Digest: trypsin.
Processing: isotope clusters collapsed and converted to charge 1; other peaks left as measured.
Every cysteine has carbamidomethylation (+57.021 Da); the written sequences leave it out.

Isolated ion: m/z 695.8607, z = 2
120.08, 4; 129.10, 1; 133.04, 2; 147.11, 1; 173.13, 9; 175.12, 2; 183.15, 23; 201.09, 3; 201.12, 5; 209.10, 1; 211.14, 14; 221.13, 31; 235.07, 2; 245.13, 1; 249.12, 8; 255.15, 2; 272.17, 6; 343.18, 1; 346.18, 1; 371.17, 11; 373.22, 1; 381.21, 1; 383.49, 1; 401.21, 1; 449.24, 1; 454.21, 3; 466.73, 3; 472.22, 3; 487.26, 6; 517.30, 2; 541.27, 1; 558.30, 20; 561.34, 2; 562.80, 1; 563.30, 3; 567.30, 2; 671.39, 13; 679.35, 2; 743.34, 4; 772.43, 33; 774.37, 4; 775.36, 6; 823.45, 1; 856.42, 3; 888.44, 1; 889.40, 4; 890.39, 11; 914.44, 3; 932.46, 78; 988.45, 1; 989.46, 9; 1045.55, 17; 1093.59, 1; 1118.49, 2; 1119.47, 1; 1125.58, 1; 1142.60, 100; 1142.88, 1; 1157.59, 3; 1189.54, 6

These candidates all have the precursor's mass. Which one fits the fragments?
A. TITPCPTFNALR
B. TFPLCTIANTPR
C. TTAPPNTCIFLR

B fits best. Matched b and y ions stand at 1 for A, 13 for B and 1 for C.

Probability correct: 99%
What each peak is:
- 175.12: y1
- 272.17: y2
- 373.22: y3
- 487.26: y4
- 558.30: y5
- 671.39: y6
- 772.43: y7
- 932.46: y8
- 466.73: y8++
- 1045.55: y9
- 1142.60: y10
- 249.12: b2
- 346.18: b3
- 255.15: y2-NH3
- 541.27: y5-NH3
- 1125.58: y10-NH3
- 563.30: y10-NH3++
- 221.13: a2
- 183.15: int PL-CO
- 211.14: int PL
- 245.13: int FP
- 371.17: int PLC
- 472.22: int PLCT
- 120.08: imm(F)
- 133.04: imm(C(cam))